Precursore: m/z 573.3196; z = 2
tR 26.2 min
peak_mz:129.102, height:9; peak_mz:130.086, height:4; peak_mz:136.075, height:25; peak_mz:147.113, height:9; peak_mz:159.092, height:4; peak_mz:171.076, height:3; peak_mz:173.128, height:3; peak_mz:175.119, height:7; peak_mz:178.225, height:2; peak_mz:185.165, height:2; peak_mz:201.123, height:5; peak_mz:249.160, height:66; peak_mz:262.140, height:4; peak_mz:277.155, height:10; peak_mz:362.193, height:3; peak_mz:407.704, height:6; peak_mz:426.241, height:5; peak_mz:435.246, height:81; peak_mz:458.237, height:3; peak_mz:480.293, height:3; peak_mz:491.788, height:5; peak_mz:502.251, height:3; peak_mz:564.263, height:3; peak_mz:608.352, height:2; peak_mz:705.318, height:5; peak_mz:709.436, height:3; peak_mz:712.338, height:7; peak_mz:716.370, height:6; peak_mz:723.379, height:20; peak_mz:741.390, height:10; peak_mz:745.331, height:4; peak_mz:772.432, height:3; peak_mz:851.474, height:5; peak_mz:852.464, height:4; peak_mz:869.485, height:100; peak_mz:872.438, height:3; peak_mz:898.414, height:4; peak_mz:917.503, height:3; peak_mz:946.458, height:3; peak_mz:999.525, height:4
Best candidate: YIPSRGPLDK - 99%
Modified residues: none; Molecular formula: C52H84N14O15; Calculated monoisotopic mass: 1144.6241 Da; Precursor mass error: +0.5 ppm; Intensity explained: 74%; Backbone bonds with an ion: 5 of 9; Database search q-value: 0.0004; Taxon: Homo sapiens; Neutral mass: 1144.625 Da; Order not fixed by the main ion series: S4-L8
Explained peaks: 147.113: y1, 262.140: y2, 772.432: y7, 869.485: y8, 435.246: y8^2+, 491.788: y9^2+, 277.155: b2, 999.525: b9, 129.102: y1-H2O, 130.086: y1-NH3, 851.474: y8-H2O, 852.464: y8-NH3, 426.241: y8-H2O^2+, 249.160: a2, 608.352: int. PSRGPL, 136.075: imm Y

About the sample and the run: The sample was prepared from Homo sapiens. enzyme=trypsin. How were the spectra acquired? On Orbitrap Fusion Lumos, using HCD.